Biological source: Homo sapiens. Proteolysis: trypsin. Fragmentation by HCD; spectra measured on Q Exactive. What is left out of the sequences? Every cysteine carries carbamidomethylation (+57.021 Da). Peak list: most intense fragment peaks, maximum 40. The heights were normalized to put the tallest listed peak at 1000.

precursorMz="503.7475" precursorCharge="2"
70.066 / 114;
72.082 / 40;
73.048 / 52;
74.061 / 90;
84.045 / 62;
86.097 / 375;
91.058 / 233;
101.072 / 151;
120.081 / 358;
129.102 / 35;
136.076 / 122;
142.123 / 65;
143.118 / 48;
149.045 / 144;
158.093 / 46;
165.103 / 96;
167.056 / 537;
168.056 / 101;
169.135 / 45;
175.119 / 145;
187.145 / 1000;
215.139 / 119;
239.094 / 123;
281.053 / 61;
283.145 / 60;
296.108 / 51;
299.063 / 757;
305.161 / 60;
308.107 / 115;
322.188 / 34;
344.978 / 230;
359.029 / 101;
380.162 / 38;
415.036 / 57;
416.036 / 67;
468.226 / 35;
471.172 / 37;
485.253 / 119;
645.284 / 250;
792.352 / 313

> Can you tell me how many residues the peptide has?
The peptide is 7 residues long.

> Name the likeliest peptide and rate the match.
1) TLFCYFR (0.99)

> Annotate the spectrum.
187.145 a2
86.097 L/I immonium
120.081 F immonium
792.352 y5
645.284 y4
175.119 y1
136.076 Y immonium
485.253 y3
215.139 b2
308.107 int. FC
74.061 a1
305.161 y2-17
158.093 y1-17
471.172 int. FCY
468.226 y3-17
322.188 y2